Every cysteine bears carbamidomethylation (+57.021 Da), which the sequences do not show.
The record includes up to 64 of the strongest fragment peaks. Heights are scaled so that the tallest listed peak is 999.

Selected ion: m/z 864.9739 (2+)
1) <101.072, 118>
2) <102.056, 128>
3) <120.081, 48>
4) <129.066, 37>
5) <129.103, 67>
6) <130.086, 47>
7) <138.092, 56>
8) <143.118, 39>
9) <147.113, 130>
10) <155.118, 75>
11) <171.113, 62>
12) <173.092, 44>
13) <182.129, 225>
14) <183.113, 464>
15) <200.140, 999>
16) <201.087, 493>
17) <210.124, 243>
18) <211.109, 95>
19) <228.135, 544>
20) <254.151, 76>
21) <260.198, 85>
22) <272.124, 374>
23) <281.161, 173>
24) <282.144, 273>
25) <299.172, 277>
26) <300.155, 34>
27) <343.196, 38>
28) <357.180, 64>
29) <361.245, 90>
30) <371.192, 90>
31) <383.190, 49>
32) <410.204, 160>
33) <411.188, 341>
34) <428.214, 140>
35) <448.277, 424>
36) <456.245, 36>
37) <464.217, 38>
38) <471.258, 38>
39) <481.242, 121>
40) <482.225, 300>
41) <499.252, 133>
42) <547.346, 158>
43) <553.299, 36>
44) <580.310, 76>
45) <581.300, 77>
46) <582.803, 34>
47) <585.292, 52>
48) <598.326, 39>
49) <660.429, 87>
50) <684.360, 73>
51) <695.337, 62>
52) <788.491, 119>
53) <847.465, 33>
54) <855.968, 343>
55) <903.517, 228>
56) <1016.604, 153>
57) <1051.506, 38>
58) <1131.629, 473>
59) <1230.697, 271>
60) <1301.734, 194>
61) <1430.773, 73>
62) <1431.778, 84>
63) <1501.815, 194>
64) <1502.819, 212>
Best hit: QVAEAVDLDQLVSTIK
Certainty: near certain
Mods: none; Formula: C75H129N19O27; Calculated mass: 1727.9305 Da; Bond coverage: 14 of 15; Measured neutral mass: 1727.933 Da; Termini: one end was not made by the enzyme
Assignments:
- a1, 101.072
- Imm-E, 102.056
- y1-H2O, 129.103
- y1-NH3, 130.086
- VA-CO internal, 143.118
- y1, 147.113
- VA internal, 171.113
- AE-CO internal, 173.092
- a2, 200.140
- AE internal, 201.087
- b2-H2O, 210.124
- b2-NH3, 211.109
- b2, 228.135
- y2, 260.198
- AEA internal, 272.124
- b3-H2O, 281.161
- b3-NH3, 282.144
- b3, 299.172
- VAE internal, 300.155
- LDQ internal, 357.180
- y3, 361.245
- VAEA internal, 371.192
- b4-H2O, 410.204
- b4-NH3, 411.188
- b4, 428.214
- y4, 448.277
- DQLV internal, 456.245
- a5, 471.258
- b5-H2O, 481.242
- b5-NH3, 482.225
- b5, 499.252
- y5, 547.346
- b6-H2O, 580.310
- b6-NH3, 581.300
- b6, 598.326
- y6, 660.429
- b7-H2O, 695.337
- y7, 788.491
- prec-H2O^2, 855.968
- y8, 903.517
- y9, 1016.604
- b10-H2O, 1051.506
- y10, 1131.629
- y11, 1230.697
- y12, 1301.734
- y13, 1430.773
- y13+i, 1431.778
- y14, 1501.815
- y14+i, 1502.819

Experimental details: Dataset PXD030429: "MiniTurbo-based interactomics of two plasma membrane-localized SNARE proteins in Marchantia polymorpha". Origin (species): Marchantia polymorpha. The proteins had been digested by trypsin. Fragment spectra were generated by HCD and measured on Q Exactive.